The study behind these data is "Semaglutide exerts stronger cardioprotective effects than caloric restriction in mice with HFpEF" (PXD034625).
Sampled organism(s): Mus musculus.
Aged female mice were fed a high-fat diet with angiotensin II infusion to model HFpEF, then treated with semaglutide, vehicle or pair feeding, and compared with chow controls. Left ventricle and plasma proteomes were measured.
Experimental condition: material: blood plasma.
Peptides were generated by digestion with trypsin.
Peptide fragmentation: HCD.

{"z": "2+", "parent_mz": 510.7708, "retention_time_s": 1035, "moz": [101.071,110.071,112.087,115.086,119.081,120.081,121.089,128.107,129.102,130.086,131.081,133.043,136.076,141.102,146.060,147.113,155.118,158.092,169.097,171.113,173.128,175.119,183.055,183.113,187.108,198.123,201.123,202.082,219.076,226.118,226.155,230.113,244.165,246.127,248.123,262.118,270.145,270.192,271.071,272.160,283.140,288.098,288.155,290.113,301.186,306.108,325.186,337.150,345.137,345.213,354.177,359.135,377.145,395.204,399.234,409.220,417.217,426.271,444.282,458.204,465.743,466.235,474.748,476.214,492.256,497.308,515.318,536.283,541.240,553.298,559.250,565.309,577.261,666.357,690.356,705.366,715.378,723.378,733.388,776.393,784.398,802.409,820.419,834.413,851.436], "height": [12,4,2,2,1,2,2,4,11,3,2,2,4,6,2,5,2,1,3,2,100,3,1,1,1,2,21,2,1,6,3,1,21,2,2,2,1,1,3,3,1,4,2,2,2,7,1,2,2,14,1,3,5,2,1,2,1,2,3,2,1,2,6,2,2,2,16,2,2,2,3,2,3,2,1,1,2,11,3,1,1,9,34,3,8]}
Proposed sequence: TVSW(diox)AVTPK
How sure: 0.90
Calculated monoisotopic mass: 1019.5288 Da
Bond coverage: 7 of 8
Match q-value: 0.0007
Measured neutral mass: 1019.527 Da
What each peak is: 129.102 [y(1)-H2O+] | 130.086 [y(1)-NH3+] | 147.113 [y(1)+] | 169.097 [internal-VS-H2O] | 171.113 [internal-AV] | 173.128 [a(2)+] | 183.113 [b(2)-H2O+] | 187.108 [internal-VS] | 201.123 [b(2)+] | 226.155 [y(2)-H2O+] | 244.165 [y(2)+] | 262.118 [internal-W(diox)A-CO] | 270.145 [b(3)-H2O+] | 272.160 [internal-AVT] | 288.098 [internal-SW(diox)-H2O] | 288.155 [b(3)+] | 290.113 [internal-W(diox)A] | 306.108 [internal-SW(diox)] | 345.213 [y(3)+] | 359.135 [internal-SW(diox)A-H2O] | 377.145 [internal-SW(diox)A] | 426.271 [y(4)-H2O+] | 444.282 [y(4)+] | 476.214 [internal-VSW(diox)A] | 497.308 [y(5)-H2O+] | 515.318 [y(5)+] | 559.250 [b(5)-H2O+] | 577.261 [b(5)+] | 715.378 [y(6)-H2O+] | 733.388 [y(6)+] | 802.409 [y(7)-H2O+] | 820.419 [y(7)+]